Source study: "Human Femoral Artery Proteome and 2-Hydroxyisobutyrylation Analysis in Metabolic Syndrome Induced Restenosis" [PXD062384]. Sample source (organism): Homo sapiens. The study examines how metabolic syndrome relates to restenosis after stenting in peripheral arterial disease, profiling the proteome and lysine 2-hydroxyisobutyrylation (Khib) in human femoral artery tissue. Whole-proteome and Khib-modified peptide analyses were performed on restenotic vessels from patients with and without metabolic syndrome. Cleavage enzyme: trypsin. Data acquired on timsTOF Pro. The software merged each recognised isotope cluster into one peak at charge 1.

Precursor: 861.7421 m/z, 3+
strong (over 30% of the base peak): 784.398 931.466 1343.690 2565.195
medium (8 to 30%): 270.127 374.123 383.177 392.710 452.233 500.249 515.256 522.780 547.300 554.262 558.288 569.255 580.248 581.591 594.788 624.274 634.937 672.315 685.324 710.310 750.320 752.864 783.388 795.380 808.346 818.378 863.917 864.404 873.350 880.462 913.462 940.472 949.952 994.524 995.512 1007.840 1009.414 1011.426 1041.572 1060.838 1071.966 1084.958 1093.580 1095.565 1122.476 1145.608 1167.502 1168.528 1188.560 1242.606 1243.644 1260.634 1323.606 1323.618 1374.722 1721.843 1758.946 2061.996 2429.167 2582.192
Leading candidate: HAELSFVFLTDGVTGNDSLHESAH
Confidence in the match: 0.90
Mods: none
Molecular formula: C113H167N31O39
Calculated monoisotopic mass: 2582.2037 Da
Backbone bonds with an ion: 9 of 23
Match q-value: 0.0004
Species: Homo sapiens
Specificity: one end was not made by the enzyme
Order not shown by the fragments: H1-F6, G12-V13, T14-G15, N16-L19, H20-H24
Annotation:
* 784.398 = b7
* 931.466 = b8
* 1167.502 = y11
* 818.378 = y16-17^2
* 1242.606 = b11-18
* 685.324 = b6
* 949.952 = y18^2
* 1323.606 = y13
* 1145.608 = b10
* 2429.167 = y23-17
* 913.462 = b8-18
* 522.780 = b9^2
* 580.248 = y5
* 1009.414 = y9
* 392.710 = b7^2
* 1260.634 = b11